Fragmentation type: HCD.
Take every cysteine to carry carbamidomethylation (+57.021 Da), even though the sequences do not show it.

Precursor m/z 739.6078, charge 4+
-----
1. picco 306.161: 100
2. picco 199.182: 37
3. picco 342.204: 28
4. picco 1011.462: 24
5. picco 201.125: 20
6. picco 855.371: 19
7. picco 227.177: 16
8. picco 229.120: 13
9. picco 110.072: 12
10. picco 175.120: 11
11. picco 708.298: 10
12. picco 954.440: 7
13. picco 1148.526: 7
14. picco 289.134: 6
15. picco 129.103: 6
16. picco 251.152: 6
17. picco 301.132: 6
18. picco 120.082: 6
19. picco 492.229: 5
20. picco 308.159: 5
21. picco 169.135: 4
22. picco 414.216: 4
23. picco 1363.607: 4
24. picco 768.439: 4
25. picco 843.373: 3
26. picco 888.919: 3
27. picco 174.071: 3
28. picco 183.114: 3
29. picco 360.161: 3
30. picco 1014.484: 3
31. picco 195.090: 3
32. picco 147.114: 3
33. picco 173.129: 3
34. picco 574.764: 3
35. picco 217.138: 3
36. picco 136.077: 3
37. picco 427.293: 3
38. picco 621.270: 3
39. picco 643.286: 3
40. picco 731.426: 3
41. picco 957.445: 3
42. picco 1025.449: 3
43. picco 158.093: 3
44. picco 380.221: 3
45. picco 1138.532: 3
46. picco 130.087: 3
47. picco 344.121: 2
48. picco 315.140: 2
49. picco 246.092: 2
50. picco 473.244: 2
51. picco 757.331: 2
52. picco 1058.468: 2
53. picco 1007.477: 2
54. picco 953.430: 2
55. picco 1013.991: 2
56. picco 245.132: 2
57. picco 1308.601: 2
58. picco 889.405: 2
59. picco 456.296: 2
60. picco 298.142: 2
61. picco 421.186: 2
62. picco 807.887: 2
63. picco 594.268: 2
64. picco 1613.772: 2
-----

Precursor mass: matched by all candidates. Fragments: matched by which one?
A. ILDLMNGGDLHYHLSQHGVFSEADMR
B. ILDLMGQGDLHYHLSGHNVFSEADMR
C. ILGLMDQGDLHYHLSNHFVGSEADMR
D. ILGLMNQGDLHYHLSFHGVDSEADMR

The answer is A.

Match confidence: 0.99
What each peak is: 175.120 = y_1; 306.161 = y_2; 421.186 = y_3; 492.229 = y_4; 621.270 = y_5; 708.298 = y_6; 855.371 = y_7; 954.440 = y_8; 1011.462 = y_9; 1148.526 = y_10; 574.764 = y_10++; 1363.607 = y_12; 1613.772 = y_14; 888.919 = y_15++; 957.445 = y_16++; 1013.991 = y_17++; 227.177 = b_2; 342.204 = b_3; 158.093 = y_1-NH3; 289.134 = y_2-NH3; 199.182 = a_2; 173.129 = int LS-CO; 183.114 = int LS-H2O; 195.090 = int HG; 201.125 = int LS; 217.138 = int LM-CO; 229.120 = int LD; 245.132 = int LM; 246.092 = int MN; 251.152 = int LH; 301.132 = int HY; 344.121 = int NGGD; 360.161 = int DLM; 414.216 = int LHY; 473.244 = int LDLM; 110.072 = imm H; 120.082 = imm F; 136.077 = imm Y